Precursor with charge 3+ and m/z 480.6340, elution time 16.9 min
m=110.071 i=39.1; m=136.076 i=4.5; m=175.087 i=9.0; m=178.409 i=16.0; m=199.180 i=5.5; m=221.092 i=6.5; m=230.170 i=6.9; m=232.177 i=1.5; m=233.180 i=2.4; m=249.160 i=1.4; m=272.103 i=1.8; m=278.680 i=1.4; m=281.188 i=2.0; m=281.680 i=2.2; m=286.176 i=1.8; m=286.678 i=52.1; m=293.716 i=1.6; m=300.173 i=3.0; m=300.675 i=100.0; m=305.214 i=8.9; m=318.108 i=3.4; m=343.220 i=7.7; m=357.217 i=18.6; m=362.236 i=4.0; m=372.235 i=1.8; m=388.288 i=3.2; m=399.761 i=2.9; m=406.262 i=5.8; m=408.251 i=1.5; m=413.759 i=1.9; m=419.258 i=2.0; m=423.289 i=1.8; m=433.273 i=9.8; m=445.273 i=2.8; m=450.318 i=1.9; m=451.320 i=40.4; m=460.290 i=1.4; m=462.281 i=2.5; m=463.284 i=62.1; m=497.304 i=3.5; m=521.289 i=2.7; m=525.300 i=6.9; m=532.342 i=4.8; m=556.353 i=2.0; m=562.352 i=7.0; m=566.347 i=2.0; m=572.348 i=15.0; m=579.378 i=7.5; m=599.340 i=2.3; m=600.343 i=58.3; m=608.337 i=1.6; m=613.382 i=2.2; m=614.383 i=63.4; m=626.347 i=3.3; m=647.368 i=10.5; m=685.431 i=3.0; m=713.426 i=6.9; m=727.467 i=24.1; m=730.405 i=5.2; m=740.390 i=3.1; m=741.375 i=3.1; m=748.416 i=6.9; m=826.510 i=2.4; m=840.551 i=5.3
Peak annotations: 110.07 [imm. H]; 136.08 [imm. Y]; 300.68 [b3++]; 305.21 [tag ion]; 357.22 [b4++]; 406.26 [b1]; 413.76 [b5++]; 445.27 [b2-H2O]; 451.32 [y1]; 463.28 [b2]; 572.35 [a3]; 600.34 [b3]; 614.38 [y2]; 685.43 [a4]; 713.43 [b4]; 727.47 [y3]; 826.51 [b5]; 840.55 [y4]
Proposed sequence: (+304.21)-TGHLIYK(+304.21)
ID confidence: 99%
Chemical formula: C55[13C]14H112N12[15N]4O16
Precursor error: +0.6 ppm
Intensity explained: 66%
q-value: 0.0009
Precursor neutral mass: 1438.880 Da
Specificity: one end was not made by the enzyme

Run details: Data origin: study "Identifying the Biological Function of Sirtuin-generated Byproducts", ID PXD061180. Sample source (organism): Homo sapiens. The sample: strain: HCT116; material: cell lysate; extract: soluble fraction after 48-58 °C heat gradient; multiplexed treatments: water control, O-acetyl-ADP-ribose, ADP-ribose, nicotinamide, NAD, AMP (1 mM each). Peptides were generated by digestion with trypsin. Acquisition details: instrument Orbitrap Fusion Lumos, fragmentation HCD.